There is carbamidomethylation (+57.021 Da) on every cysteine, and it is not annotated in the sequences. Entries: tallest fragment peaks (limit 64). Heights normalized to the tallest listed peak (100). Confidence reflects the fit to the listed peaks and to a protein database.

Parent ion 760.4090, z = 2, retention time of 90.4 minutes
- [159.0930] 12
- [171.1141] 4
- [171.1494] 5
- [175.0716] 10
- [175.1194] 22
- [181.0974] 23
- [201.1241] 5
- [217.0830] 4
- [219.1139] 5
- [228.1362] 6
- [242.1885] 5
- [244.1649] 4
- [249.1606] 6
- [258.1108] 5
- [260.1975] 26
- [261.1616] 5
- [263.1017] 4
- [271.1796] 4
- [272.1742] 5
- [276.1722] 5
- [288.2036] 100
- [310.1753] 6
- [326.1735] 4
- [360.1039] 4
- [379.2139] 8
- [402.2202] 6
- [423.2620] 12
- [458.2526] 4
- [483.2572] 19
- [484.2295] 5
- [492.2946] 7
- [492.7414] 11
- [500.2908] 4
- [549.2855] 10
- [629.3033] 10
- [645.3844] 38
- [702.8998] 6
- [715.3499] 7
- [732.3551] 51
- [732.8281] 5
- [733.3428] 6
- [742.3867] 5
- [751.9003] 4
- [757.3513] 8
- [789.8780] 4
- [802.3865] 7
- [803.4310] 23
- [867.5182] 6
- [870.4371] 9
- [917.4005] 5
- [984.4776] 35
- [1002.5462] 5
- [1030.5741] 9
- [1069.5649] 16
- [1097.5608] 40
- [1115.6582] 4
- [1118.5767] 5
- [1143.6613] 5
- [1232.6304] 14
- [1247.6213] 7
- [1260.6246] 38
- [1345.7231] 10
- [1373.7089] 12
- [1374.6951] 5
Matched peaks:
260.1975,y2 +LK
423.2620,y3 +Y
645.3844,y10^2
702.8998,y11^2 +D
757.3513,b6
870.4371,b7 +L
984.4776,b8 +N
492.7414,b8^2
1097.5608,b9 +L
549.2855,b9^2
1260.6246,b10 +Y
1373.7089,b11 +L
242.1885,y2-H2O
484.2295,b8-NH3^2
1069.5649,a9
1232.6304,a10
1345.7231,a11
751.9003,prec-NH3^2
Peptide: DDLREQLNLYLK, probability 99%
PTMs: none | Molecular formula: C67H110N18O22 | Calculated monoisotopic mass: 1518.8042 Da | Bond coverage: 8 of 11 | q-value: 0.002 | Measured neutral mass: 1518.803 Da | Order not shown by the fragments: L3-Q6

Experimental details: The specimen is from Bombyx mori. Experimental condition: material: whole animal; time: pupa, day 3 post-pupation; stage: pupa. The peptides come from proteins digested with trypsin. Spectra were recorded on Orbitrap Exploris 480 using HCD fragmentation.